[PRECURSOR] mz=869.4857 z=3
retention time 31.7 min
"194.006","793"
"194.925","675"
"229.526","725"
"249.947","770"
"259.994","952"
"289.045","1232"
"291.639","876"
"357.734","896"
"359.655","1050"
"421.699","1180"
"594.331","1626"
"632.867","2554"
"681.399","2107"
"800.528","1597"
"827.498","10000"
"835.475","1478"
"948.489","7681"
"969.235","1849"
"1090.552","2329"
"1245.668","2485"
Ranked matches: no confident match

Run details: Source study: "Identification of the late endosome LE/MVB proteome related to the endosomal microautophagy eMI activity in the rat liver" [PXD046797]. The biological source of the sample is Rattus norvegicus. Sample conditions: material: liver subcellular fraction; extract: co-immunoprecipitation. The peptides result from digestion with trypsin.